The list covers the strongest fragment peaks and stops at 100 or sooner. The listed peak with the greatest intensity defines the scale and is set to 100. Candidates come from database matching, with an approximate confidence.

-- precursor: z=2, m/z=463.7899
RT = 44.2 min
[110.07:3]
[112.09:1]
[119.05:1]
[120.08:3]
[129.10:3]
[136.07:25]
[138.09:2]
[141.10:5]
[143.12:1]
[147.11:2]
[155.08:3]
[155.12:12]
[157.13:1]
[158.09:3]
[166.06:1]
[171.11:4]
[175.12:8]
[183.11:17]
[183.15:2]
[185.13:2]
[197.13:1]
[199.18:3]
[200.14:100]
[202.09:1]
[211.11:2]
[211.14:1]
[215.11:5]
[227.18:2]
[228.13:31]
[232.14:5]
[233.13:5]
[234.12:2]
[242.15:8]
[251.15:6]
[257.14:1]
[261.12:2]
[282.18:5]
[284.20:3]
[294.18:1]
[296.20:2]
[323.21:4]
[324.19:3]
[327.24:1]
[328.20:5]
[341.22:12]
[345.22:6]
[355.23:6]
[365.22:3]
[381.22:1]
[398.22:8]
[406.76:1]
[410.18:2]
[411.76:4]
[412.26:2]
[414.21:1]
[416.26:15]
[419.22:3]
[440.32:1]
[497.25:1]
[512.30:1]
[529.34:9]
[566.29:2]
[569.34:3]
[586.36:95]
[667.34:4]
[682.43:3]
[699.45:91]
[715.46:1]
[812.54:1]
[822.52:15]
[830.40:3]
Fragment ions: y1 (175.12), y2 (232.14), y3 (345.22), y4 (416.26), y5 (529.34), y6 (586.36), y7 (699.45), y8 (812.54), b2 (228.13), b3 (341.22), y1-NH3 (158.09), y2-NH3 (215.11), y3-NH3 (328.20), y6-NH3 (569.34), y7-NH3 (682.43), b2-NH3 (211.11), b3-H2O (323.21), b3-NH3 (324.19), a2 (200.14), internal LG-CO (143.12), internal LA-CO (157.13), internal LG (171.11), internal LA (185.13), internal LL-CO (199.18), internal LL (227.18), internal GLA (242.15), internal LLG (284.20), internal LGLA (355.23), immonium R-NH3 (112.09)
First choice: NLLGLALGR
How sure: 99%
Molecular formula: C41H75N13O11 | Calculated monoisotopic mass: 925.5709 Da | Explained intensity: 73% | Bond coverage: 8 of 8 | Observed mass: 925.565 Da | Residues the ladder does not order: none

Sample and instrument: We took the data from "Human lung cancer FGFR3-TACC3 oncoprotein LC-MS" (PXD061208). Sample organism: Homo sapiens. Sample details: strain: A549; material: cell lysate immunoprecipitate; extract: anti-FLAG immunoprecipitation. Proteins were proteolysed with trypsin. Acquisition details: instrument Orbitrap Exploris 480, fragmentation HCD.